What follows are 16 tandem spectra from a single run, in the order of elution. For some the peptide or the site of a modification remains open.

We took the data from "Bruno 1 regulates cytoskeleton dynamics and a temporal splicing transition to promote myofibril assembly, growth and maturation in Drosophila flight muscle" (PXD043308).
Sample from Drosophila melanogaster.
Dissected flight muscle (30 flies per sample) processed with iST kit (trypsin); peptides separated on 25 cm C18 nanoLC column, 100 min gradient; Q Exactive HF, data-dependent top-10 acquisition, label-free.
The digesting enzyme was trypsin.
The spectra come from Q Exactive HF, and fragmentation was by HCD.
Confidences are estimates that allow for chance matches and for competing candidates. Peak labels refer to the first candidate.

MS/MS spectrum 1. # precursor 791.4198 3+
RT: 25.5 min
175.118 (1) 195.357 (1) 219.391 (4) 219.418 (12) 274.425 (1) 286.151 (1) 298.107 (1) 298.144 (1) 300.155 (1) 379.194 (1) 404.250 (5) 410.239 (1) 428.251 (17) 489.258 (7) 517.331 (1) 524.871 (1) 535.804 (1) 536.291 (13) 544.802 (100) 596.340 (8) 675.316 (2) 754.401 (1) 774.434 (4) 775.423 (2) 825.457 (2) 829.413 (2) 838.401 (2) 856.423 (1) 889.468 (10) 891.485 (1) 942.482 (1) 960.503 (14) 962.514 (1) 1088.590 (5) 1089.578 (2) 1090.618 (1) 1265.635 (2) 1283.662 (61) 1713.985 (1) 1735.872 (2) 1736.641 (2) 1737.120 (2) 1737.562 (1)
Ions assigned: no ion series assigned
Assignment: unassigned

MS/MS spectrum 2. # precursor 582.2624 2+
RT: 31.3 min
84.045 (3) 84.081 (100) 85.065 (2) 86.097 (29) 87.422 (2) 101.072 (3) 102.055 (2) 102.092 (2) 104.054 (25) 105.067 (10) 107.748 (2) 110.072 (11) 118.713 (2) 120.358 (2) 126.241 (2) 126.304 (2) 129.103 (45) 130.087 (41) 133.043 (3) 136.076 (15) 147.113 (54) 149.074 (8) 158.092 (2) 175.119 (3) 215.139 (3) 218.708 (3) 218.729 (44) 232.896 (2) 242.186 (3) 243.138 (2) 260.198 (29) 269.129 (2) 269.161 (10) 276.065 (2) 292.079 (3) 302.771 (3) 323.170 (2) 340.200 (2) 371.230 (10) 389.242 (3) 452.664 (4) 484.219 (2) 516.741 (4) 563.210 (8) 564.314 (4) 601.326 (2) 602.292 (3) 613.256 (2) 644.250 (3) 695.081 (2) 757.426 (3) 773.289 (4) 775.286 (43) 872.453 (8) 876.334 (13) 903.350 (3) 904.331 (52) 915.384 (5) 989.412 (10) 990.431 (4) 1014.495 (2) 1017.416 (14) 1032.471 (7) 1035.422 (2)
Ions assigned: 147.113 (y1 +K), 260.198 (y2 +L), 389.242 (y3 +Q[Deamidated]), 601.326 (y5 +PD), 757.426 (y6 +R), 872.453 (y7 +D), 1032.471 (y8 +C[Carbamidomethyl]), 516.741 (y8(2+)), 292.079 (b2 +MC[Carbamidomethyl]), 563.210 (b4 +DR), 775.286 (b6 +PD), 904.331 (b7 +Q[Deamidated]), 452.664 (b7(2+)), 1017.416 (b8 +L), 129.103 (y1-H2O), 130.087 (y1-NH3), 242.186 (y2-H2O), 371.230 (y3-H2O), 876.334 (a7), 276.065 (int C[Carbamidomethyl]D), 484.219 (int DRPD), 84.081 (Imm-K-NH3), 86.097 (Imm-L/I), 104.054 (Imm-M), 133.043 (Imm-C(cam))
Assignment: MC[Carbamidomethyl]DRPDQ[Deamidated]LK
Reliability: 0.99

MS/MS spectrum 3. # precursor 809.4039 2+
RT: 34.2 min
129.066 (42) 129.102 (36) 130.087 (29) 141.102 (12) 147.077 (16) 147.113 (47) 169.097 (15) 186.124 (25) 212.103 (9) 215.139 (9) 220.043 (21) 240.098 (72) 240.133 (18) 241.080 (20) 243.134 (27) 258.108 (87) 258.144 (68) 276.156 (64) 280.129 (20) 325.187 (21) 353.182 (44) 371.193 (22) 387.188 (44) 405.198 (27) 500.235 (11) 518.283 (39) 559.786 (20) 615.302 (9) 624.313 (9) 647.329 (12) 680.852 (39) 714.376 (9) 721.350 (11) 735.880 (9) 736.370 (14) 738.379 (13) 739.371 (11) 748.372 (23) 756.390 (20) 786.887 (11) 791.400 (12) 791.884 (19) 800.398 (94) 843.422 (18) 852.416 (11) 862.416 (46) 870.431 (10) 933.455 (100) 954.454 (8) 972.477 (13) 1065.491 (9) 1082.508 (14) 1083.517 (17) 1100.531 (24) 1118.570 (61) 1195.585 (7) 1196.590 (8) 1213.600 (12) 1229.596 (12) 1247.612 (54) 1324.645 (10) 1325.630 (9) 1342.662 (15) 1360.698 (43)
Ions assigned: 147.113 (y1 +K), 276.156 (y2 +E), 405.198 (y3 +E), 518.283 (y4 +L), 647.329 (y5 +E), 748.372 (y6 +T), 862.416 (y7 +N), 933.455 (y8 +A), 1118.570 (y9 +K[Carbamidomethyl]), 559.786 (y9(2+)), 1247.612 (y10 +E), 624.313 (y10(2+)), 1360.698 (y11 +L), 680.852 (y11(2+)), 258.108 (b2 +EQ), 371.193 (b3 +L), 500.235 (b4 +E), 756.390 (b6 +K[Carbamidomethyl]A), 870.431 (b7 +N), 1100.531 (b9 +TE), 1213.600 (b10 +L), 1342.662 (b11 +E), 129.102 (y1-H2O), 130.087 (y1-NH3), 258.144 (y2-H2O), 387.188 (y3-H2O), 1229.596 (y10-H2O), 615.302 (y10-H2O(2+)), 735.880 (y12-H2O(2+)), 736.370 (y12-NH3(2+)), 240.098 (b2-H2O), 241.080 (b2-NH3), 353.182 (b3-H2O), 738.379 (b6-H2O), 852.416 (b7-H2O), 954.454 (b8-NH3), 1082.508 (b9-H2O), 1196.590 (b10-NH3), 1324.645 (b11-H2O), 1325.630 (b11-NH3), 800.398 (precursor-H2O(2+)), 215.139 (int LE-CO), 243.134 (int LE), 1083.517 (b9-H2O 13C)
Assignment: EQLEK[Carbamidomethyl]ANTELEEK
Reliability: 0.90

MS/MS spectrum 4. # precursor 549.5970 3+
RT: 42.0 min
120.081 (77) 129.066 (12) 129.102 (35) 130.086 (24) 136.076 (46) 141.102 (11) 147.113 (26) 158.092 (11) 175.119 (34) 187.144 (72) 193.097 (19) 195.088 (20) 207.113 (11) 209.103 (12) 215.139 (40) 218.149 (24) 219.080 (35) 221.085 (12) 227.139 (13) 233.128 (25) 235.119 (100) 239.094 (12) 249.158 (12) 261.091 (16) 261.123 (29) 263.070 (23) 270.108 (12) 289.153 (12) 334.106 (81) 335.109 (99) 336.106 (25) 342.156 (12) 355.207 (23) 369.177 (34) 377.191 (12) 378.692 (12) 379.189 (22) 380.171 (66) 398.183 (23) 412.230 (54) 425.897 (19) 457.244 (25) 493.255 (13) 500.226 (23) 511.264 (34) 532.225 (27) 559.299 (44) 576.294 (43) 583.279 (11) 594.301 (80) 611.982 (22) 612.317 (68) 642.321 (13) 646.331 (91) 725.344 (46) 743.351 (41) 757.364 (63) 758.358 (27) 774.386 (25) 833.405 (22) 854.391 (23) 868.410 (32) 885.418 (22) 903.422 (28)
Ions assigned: 147.113 (y1 +K), 218.149 (y2 +A), 355.207 (y3 +H), 412.230 (y4 +G), 559.299 (y5 +F), 646.331 (y6 +S), 774.386 (y7 +Q), 903.422 (y8 +E), 235.119 (b2 +HP), 398.183 (b3 +Y), 511.264 (b4 +L), 612.317 (b5 +T), 743.351 (b6 +M), 129.102 (y1-H2O), 130.086 (y1-NH3), 757.364 (y7-NH3), 378.692 (y7-H2O(2+)), 379.189 (y7-NH3(2+)), 885.418 (y8-H2O), 380.171 (b3-H2O), 493.255 (b4-H2O), 594.301 (b5-H2O), 725.344 (b6-H2O), 854.391 (b7-H2O), 187.144 (int LT-CO), 195.088 (int GH), 209.103 (int HA), 215.139 (int LT), 233.128 (int PY-CO), 261.091 (int ME), 261.123 (int PY), 342.156 (int FGH), 120.081 (Imm-F), 136.076 (Imm-Y)
Assignment: HPYLTMEQSFGHAK as its M+1 isotope
Reliability: 0.99

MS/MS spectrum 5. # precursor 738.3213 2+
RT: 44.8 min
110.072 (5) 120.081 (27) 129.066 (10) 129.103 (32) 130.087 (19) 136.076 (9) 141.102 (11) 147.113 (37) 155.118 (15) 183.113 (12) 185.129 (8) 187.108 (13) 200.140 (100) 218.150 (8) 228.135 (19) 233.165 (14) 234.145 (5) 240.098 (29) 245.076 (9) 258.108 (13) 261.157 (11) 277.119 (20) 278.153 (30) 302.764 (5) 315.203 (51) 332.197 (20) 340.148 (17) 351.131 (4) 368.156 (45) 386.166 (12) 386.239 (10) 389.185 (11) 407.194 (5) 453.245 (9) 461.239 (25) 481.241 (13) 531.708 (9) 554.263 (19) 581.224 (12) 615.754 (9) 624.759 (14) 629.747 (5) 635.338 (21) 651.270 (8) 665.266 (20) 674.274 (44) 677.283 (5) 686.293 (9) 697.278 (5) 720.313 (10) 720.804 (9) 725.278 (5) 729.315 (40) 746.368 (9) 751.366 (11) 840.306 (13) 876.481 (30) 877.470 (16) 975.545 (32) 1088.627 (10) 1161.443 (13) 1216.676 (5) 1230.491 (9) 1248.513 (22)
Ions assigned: 147.113 (y1 +K), 218.150 (y2 +A), 315.203 (y3 +P), 386.239 (y4 +A), 751.366 (y7 +DSY), 1248.513 (y12), 624.759 (y12(2+)), 228.135 (b2 +NI), 725.278 (b7), 840.306 (b8 +D), 1161.443 (b11 +SYA), 129.103 (y1-H2O), 130.087 (y1-NH3), 1230.491 (y12-H2O), 615.754 (y12-H2O(2+)), 200.140 (a2), 729.315 (precursor-H2O(2+)), 136.076 (Imm-Y)
Assignment: NISGSDIDSYAPAK with a calcium ion in place of two protons (+37.947 Da) (unlocalised)
Reliability: 0.90

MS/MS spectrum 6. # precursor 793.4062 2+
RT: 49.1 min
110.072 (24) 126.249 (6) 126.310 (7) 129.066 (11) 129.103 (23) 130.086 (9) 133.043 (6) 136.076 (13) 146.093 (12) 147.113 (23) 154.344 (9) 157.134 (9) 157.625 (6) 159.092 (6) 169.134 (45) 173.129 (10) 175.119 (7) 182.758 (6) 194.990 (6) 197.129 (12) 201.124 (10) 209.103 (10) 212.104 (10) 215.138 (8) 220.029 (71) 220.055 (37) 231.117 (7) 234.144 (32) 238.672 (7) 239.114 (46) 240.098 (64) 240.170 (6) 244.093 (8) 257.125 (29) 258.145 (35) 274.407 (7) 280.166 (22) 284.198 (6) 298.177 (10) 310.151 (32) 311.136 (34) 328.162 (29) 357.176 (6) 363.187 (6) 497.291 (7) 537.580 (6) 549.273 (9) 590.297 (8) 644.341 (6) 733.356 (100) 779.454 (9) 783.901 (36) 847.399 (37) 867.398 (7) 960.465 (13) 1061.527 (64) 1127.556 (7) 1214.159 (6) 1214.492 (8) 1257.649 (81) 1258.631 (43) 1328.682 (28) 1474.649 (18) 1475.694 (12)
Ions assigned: 147.113 (y1 +K), 234.144 (y2 +S), 363.187 (y3 +E), 549.273 (y4 +W), 733.356 (y6 +PS), 847.399 (y7 +N), 960.465 (y8 +L), 1061.527 (y9 +T), 1257.649 (y11 +PV), 1328.682 (y12 +A), 257.125 (b2 +QQ), 328.162 (b3 +A), 129.103 (y1-H2O), 130.086 (y1-NH3), 239.114 (b2-H2O), 240.098 (b2-NH3), 310.151 (b3-H2O), 311.136 (b3-NH3), 783.901 (precursor-H2O(2+)), 169.134 (int PV-CO), 173.129 (int VT-CO), 197.129 (int PV), 201.124 (int VT), 212.104 (int NP), 215.138 (int TL), 280.166 (int PVT-H2O), 298.177 (int PVT), 159.092 (Imm-W)
Assignment: QQAPVTLNPSWESK as its M+1 isotope
Reliability: 0.99

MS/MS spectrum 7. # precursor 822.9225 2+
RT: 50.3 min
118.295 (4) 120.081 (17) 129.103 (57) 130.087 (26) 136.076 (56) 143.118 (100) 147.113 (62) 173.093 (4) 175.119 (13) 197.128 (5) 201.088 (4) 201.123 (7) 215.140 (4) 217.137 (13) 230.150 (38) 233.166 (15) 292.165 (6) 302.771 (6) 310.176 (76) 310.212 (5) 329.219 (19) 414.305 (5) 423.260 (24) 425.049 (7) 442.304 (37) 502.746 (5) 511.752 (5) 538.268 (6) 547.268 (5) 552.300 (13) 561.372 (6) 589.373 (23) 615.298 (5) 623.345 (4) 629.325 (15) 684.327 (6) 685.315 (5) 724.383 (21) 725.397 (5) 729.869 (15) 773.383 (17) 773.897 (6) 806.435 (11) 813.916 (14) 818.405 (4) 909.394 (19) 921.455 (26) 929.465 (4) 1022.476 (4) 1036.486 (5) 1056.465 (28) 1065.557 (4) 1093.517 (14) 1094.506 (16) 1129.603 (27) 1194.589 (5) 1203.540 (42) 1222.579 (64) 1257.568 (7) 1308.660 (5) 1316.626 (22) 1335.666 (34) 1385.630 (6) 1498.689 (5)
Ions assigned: 147.113 (y1 +K), 310.176 (y2 +Y), 423.260 (y3 +L), 552.300 (y4 +E), 623.345 (y5 +A), 724.383 (y6 +T), 1056.465 (y9 +GC[Carbamidomethyl]D), 1203.540 (y10 +F), 1316.626 (y11 +L), 729.869 (y12(2+) +K[Methyl]), 773.383 (y13(2+) +S), 329.219 (b3 +VSK[Methyl]), 442.304 (b4 +L), 589.373 (b5 +F), 806.435 (b7 +GC[Carbamidomethyl]), 921.455 (b8 +D), 511.752 (b9(2+) +T), 1093.517 (b10 +A), 547.268 (b10(2+)), 1222.579 (b11 +E), 1335.666 (b12 +L), 129.103 (y1-H2O), 130.087 (y1-NH3), 292.165 (y2-H2O), 502.746 (b9-H2O(2+)), 538.268 (b10-H2O(2+)), 414.305 (a4), 561.372 (a5), 1194.589 (a11), 813.916 (precursor-H2O(2+)), 173.093 (int TA), 201.088 (int AE), 230.150 (int SK[Methyl]), 120.081 (Imm-F), 136.076 (Imm-Y)
Assignment: VSK[Methyl]LFGC[Carbamidomethyl]DTAELYK
Reliability: 0.90

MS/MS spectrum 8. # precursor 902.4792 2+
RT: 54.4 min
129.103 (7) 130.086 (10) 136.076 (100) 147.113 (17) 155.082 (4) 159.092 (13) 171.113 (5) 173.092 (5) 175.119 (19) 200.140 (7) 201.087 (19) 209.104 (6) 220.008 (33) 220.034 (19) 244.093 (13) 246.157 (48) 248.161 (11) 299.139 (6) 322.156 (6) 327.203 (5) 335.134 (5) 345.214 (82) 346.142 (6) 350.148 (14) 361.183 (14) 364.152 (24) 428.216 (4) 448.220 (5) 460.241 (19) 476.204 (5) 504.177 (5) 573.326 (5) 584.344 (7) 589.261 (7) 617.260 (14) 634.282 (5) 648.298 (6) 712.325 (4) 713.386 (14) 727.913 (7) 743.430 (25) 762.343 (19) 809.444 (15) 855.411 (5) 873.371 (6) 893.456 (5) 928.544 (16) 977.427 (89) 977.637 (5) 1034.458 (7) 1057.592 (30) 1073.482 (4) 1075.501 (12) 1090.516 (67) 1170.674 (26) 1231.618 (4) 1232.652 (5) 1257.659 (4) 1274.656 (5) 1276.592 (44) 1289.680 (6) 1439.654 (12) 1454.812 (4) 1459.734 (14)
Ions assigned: 147.113 (y1 +K), 248.161 (y2 +T), 345.214 (y3 +P), 460.241 (y4 +D), 573.326 (y5 +I), 743.430 (y7 +GI), 928.544 (y8 +K[Carbamidomethyl]), 1057.592 (y9 +E), 1170.674 (y10 +I), 1454.812 (y13 +GNL), 727.913 (y13(2+)), 809.444 (y14(2+) +Y), 634.282 (b6), 1231.618 (b11), 1459.734 (b13 +ID), 129.103 (y1-H2O), 130.086 (y1-NH3), 327.203 (y3-H2O), 504.177 (b5-NH3), 617.260 (b6-NH3), 171.113 (int GI), 335.134 (int YGN), 448.220 (int YGNL), 136.076 (Imm-Y)
Assignment: GEYGNLIEK[Carbamidomethyl]GIIDPTK
Reliability: 0.75

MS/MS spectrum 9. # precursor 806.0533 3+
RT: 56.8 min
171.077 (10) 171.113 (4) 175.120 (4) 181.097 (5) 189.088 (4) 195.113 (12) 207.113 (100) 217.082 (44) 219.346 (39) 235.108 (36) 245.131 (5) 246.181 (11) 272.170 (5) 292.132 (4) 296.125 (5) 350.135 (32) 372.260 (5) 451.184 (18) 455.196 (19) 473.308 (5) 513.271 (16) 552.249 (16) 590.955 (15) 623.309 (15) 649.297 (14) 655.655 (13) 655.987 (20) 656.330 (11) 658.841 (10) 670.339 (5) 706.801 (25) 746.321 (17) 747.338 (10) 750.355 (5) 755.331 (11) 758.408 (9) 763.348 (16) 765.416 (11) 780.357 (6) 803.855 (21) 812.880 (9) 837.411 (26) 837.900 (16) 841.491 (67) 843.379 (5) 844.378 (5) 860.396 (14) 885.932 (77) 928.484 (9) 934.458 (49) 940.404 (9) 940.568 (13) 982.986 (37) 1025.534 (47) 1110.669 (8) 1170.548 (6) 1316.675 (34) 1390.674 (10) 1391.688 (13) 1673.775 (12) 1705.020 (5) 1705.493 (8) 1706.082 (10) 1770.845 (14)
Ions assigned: 246.181 (y2 +VK), 473.308 (y4 +NI), 765.416 (y6 +YE), 928.484 (y7 +Y), 1025.534 (y8 +P), 513.271 (y8(2+)), 1316.675 (y11 +PGH), 658.841 (y11(2+)), 1673.775 (y14 +PME), 837.411 (y14(2+)), 1770.845 (y15 +P), 885.932 (y15(2+)), 934.458 (y16(2+) +P), 982.986 (y17(2+) +P), 235.108 (b2 +SF), 350.135 (b3 +D), 451.184 (b4 +T), 780.357 (y13-NH3(2+)), 207.113 (a2), 189.088 (int DT-CO), 195.113 (int PP), 217.082 (int DT), 455.196 (int PPME), 552.249 (int PPPME)
Assignment: SFDTPPPPMEPGHPYYENIVK as its M+1 isotope
Reliability: 0.99

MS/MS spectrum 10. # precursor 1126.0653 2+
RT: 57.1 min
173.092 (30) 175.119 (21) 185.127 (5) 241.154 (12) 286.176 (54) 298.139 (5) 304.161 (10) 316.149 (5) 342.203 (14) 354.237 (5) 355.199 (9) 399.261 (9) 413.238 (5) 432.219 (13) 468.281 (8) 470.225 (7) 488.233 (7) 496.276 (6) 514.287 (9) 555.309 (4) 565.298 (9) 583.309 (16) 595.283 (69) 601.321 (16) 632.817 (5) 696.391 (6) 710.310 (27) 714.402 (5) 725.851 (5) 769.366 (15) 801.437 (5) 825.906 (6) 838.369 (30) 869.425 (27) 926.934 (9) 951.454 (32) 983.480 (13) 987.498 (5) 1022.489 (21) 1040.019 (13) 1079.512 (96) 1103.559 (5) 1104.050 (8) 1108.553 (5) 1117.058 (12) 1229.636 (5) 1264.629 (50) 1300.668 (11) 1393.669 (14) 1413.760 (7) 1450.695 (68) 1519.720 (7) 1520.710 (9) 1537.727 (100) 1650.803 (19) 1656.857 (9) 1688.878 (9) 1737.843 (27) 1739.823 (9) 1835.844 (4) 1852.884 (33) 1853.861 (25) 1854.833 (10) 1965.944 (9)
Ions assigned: 175.119 (y1 +R), 304.161 (y2 +E), 432.219 (y3 +Q), 595.283 (y4 +Y), 710.310 (y5 +D), 838.369 (y6 +Q), 951.454 (y7 +L), 1022.489 (y8 +A), 1079.512 (y9 +G), 1264.629 (y10 +K[Carbamidomethyl]), 632.817 (y10(2+)), 1393.669 (y11 +E), 1450.695 (y12 +G), 725.851 (y12(2+)), 1537.727 (y13 +S), 769.366 (y13(2+)), 1650.803 (y14 +L), 825.906 (y14(2+)), 1737.843 (y15 +S), 869.425 (y15(2+)), 1852.884 (y16 +D), 926.934 (y16(2+)), 1965.944 (y17 +L), 983.480 (y17(2+)), 1040.019 (y18(2+) +L), 173.092 (b2 +TA), 286.176 (b3 +L), 399.261 (b4 +L), 514.287 (b5 +D), 601.321 (b6 +S), 714.402 (b7 +L), 801.437 (b8 +S), 987.498 (b10 +GE), 1229.636 (b12 +K[Carbamidomethyl]G), 1300.668 (b13 +A), 1413.760 (b14 +L), 1656.857 (b16 +QD), 1519.720 (y13-H2O), 1520.710 (y13-NH3), 1835.844 (y16-NH3), 496.276 (b5-H2O), 583.309 (b6-H2O), 696.391 (b7-H2O), 1117.058 (precursor-H2O(2+)), 185.127 (int AL), 298.139 (int LDS-H2O), 316.149 (int LDS), 342.203 (int LLD), 413.238 (int ALLD)
Assignment: TALLDSLSGEK[Carbamidomethyl]GALQDYQER
Reliability: 0.90

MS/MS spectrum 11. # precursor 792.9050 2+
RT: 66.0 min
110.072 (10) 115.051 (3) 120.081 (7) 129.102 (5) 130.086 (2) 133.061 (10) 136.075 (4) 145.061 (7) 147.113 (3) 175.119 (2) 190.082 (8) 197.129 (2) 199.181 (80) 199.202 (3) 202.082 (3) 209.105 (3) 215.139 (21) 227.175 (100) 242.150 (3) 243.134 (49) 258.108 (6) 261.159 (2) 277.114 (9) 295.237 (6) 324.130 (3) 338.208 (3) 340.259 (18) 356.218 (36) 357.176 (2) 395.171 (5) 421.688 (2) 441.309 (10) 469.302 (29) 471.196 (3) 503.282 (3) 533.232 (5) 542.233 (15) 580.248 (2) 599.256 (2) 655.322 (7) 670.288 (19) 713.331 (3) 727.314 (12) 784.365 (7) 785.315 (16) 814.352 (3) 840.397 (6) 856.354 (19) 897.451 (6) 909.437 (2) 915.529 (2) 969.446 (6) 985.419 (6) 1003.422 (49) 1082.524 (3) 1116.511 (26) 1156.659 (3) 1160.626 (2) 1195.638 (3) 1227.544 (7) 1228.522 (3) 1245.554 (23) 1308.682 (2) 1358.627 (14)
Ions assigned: 133.061 (y2 +GG), 190.082 (y3 +G), 277.114 (y4 +S), 533.232 (y7 +AGQ), 670.288 (y8 +H), 785.315 (y9 +D), 856.354 (y10 +A), 1003.422 (y11 +F), 1116.511 (y12 +I), 1245.554 (y13 +E), 1358.627 (y14 +I), 227.175 (b2 +LL), 340.259 (b3 +I), 469.302 (b4 +E), 1308.682 (b12), 115.051 (y2-H2O), 985.419 (y11-H2O), 1227.544 (y13-H2O), 1228.522 (y13-NH3), 199.181 (a2), 441.309 (a4), 145.061 (int SG), 202.082 (int SGG), 209.105 (int HA), 215.139 (int IE-CO), 243.134 (int IE), 261.159 (int IF), 324.130 (int ADH), 338.208 (int LIE-H2O), 356.218 (int LIE), 395.171 (int ADHA), 471.196 (int FADH), 503.282 (int IEIF), 110.072 (Imm-H), 120.081 (Imm-F)
Assignment: LLIEIFADHAGQSGGG
Reliability: 0.99

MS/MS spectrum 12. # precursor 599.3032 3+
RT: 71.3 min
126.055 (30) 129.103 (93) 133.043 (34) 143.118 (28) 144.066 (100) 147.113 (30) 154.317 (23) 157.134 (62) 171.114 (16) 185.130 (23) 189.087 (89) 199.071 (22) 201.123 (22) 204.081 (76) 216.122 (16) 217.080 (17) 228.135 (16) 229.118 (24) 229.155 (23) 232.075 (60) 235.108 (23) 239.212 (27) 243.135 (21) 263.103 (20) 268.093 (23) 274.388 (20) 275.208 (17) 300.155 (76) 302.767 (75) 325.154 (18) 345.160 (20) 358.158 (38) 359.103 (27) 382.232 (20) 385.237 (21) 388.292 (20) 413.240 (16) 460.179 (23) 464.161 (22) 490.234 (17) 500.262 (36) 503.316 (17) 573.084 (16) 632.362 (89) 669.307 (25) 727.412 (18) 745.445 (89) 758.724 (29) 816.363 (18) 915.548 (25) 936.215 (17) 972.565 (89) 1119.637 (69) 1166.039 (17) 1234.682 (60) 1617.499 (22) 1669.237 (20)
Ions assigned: 147.113 (y1 +K), 275.208 (y2 +K), 388.292 (y3 +L), 503.316 (y4 +D), 632.362 (y5 +E), 745.445 (y6 +I), 915.548 (y8 +GL), 972.565 (y9 +G), 1119.637 (y10 +F), 1234.682 (y11 +D), 217.080 (b2 +DT), 129.103 (y1-H2O), 199.071 (b2-H2O), 359.103 (b3-H2O), 189.087 (a2), 228.135 (int GGL), 300.155 (int ALD), 345.160 (int C[Carbamidomethyl]AL), 358.158 (int IED), 413.240 (int GLIE), 133.043 (Imm-C(cam))
Assignment: DTC[Carbamidomethyl]ALDFGGLIEDLKK as its M+1 isotope
Reliability: 0.99

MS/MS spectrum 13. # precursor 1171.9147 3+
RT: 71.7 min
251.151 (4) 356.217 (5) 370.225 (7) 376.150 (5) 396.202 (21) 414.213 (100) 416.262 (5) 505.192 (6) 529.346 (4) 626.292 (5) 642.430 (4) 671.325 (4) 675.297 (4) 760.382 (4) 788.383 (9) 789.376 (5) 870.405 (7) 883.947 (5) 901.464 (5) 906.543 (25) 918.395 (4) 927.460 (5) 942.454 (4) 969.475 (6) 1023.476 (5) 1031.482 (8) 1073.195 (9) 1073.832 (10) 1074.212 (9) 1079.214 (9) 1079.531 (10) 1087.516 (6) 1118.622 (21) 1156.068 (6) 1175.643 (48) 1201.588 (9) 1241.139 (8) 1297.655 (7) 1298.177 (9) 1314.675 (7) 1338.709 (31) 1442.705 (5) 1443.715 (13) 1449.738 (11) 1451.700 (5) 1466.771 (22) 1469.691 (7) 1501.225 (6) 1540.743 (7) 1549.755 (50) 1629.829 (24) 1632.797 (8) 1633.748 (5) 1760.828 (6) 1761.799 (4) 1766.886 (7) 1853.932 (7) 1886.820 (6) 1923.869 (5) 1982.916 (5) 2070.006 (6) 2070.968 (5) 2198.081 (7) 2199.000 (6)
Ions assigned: 416.262 (y3 +QLR), 529.346 (y4 +L), 642.430 (y5 +L), 906.543 (y7 +TY), 1118.622 (y9 +PD), 1175.643 (y10 +G), 1338.709 (y11 +Y), 1466.771 (y12 +Q), 1629.829 (y13 +Y), 1766.886 (y14 +H), 883.947 (y14(2+)), 1853.932 (y15 +S), 927.460 (y15(2+)), 2070.006 (y17 +SE), 2198.081 (y18 +Q), 1156.068 (y19(2+) +I), 1241.139 (y21(2+) +GL), 1297.655 (y22(2+) +L), 1443.715 (y24(2+) +YE), 1501.225 (y25(2+) +D), 1549.755 (y26(2+) +P), 414.213 (b3 +YLH), 626.292 (b5 +PD), 918.395 (b7 +YE), 1031.482 (b8 +L), 1201.588 (b10 +GL), 1314.675 (b11 +I), 1023.476 (b17(2+)), 1087.516 (b18(2+) +Q), 1449.738 (y12-NH3), 1540.743 (y26-H2O(2+)), 396.202 (b3-H2O), 251.151 (int LH), 376.150 (int PDY), 505.192 (int PDYE), 675.297 (int PDYELG)
Assignment: YLHPDYELGLIQSESHYQYGPDTYLLQLR as its M+2 isotope
Reliability: 0.99

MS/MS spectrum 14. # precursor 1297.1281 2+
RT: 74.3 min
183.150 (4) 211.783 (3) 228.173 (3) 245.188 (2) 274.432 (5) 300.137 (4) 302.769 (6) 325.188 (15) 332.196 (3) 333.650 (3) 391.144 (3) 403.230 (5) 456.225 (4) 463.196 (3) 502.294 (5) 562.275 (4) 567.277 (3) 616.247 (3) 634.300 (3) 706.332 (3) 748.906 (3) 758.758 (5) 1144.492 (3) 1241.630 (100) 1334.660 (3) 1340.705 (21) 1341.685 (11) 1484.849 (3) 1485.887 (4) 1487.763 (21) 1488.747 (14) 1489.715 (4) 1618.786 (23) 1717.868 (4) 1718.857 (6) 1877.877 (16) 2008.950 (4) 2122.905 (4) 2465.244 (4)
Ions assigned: 403.230 (y3 +VER), 502.294 (y4 +V), 1241.630 (y10), 1340.705 (y11 +V), 1487.763 (y12 +F), 1618.786 (y13 +M), 1717.868 (y14 +V), 1877.877 (y15 +C[Carbamidomethyl]), 2008.950 (y16 +M), 567.277 (b6-NH3), 325.188 (int PIN), 391.144 (int MC[Carbamidomethyl]V), 456.225 (int PINM), 1718.857 (y14 13C)
Assignment: ASTPINMC[Carbamidomethyl]VMFVPQQEAWVVER as its M+1 isotope
Reliability: 0.90

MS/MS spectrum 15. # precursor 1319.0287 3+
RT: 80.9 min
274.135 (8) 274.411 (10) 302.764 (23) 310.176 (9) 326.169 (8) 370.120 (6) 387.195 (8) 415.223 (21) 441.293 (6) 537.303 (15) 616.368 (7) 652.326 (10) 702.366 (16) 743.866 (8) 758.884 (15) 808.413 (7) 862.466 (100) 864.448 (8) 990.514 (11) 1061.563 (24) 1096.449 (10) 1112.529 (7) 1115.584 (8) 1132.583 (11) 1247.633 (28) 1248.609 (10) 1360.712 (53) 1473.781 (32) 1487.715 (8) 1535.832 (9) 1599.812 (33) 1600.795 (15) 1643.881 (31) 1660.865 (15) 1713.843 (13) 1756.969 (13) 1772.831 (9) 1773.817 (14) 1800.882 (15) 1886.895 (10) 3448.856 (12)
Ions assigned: 310.176 (y2 +YK), 537.303 (y5 +AGV), 652.326 (y6 +D), 862.466 (y8 +PL), 990.514 (y9 +Q), 1061.563 (y10 +A), 1132.583 (y11 +A), 1247.633 (y12 +D), 1360.712 (y13 +I), 1473.781 (y14 +I), 1643.881 (y16 +GL), 1756.969 (y17 +I), 702.366 (b6), 1112.529 (b10), 743.866 (b13(2+) +INF), 1599.812 (b14 +I), 1713.843 (b15 +N), 1800.882 (b16 +S), 1115.584 (y11-NH3), 326.169 (int PLD)
Assignment: DGM[Oxidation]LLRPSPEINFINSPNGQIGLIIDAAQPLDAGVYK as its M+2 isotope
Reliability: 0.80
Next best: DGM[Oxidation]LLRPSPEINFINSPN[Deamidated]GQIGLIIDAAQPLDAGVYK as its M+1 isotope 0.15

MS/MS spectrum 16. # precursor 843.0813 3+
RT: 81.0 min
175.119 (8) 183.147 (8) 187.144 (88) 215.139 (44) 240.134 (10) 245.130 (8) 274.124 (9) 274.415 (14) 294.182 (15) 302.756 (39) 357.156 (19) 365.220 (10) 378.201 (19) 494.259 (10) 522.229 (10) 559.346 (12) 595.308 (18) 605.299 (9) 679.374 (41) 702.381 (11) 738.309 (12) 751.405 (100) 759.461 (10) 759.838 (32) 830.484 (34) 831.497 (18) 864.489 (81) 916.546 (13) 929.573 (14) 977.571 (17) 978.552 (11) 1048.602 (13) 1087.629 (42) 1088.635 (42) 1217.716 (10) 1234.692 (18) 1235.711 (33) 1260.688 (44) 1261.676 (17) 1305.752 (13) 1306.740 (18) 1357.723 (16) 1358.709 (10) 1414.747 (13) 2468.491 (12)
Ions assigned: 294.182 (y2 +FK), 365.220 (y3 +A), 494.259 (y4 +E), 595.308 (y5 +T), 751.405 (y7 +GV), 864.489 (y8 +L), 977.571 (y9 +I), 1048.602 (y10 +A), 1260.688 (y12 +PD), 1357.723 (y13 +P), 679.374 (y13(2+)), 1414.747 (y14 +G), 522.229 (b4), 738.309 (b6 +SE), 357.156 (b3-H2O)
Assignment: STWFSEVQM[Oxidation]GPPDAILGVTEAFK as its M+1 isotope
Reliability: 0.98